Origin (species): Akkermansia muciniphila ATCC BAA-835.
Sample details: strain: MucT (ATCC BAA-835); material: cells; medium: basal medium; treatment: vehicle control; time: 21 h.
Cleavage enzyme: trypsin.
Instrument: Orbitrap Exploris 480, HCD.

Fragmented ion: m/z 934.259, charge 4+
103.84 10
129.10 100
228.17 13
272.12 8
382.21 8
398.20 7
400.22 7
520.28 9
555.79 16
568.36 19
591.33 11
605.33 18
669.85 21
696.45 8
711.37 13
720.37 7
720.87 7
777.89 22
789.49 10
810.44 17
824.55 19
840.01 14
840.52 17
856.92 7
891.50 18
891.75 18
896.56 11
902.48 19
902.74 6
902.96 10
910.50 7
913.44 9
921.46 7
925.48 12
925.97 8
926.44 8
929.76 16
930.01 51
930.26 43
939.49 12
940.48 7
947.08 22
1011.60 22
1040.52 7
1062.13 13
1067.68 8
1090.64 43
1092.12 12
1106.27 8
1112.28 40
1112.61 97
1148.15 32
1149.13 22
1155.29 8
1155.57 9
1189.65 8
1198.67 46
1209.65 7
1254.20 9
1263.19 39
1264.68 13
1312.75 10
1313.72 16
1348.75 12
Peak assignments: 568.36 y5 | 696.45 y6 | 824.55 y7 | 1067.68 y9 | 789.49 y13(2+) | 840.01 y14(2+) | 896.56 y15(2+) | 947.08 y16(2+) | 1011.60 y17(2+) | 1062.13 y18(2+) | 1090.64 y19(2+) | 1148.15 y20(2+) | 1198.67 y21(2+) | 1263.19 y22(2+) | 272.12 b3 | 400.22 b4 | 910.50 b9 | 520.28 b10(2+) | 555.79 b11(2+) | 1209.65 b12 | 605.33 b12(2+) | 669.85 b13(2+) | 720.37 b14(2+) | 777.89 b15(2+) | 856.92 b17(2+) | 129.10 y1-H2O | 1189.65 y21-H2O(2+) | 1254.20 y22-H2O(2+) | 382.21 b4-H2O | 711.37 b14-H2O(2+) | 929.76 prec-H2O(4+) | 930.01 prec-NH3(4+) | 228.17 int. VK | 398.20 int. KPGD | 720.87 b14(2+) 13C | 840.52 y14(2+) 13C | 930.26 prec-NH3(4+) 13C
Proposed sequence: GDVKPGDKIEAVETDGTETLTFLHIKDKKPARPK
Estimated confidence: 99%
Modifications: none | Chemical formula: C165H273N45O53 | Share of listed intensity explained: 63% | Backbone bonds with an ion: 19 of 33 | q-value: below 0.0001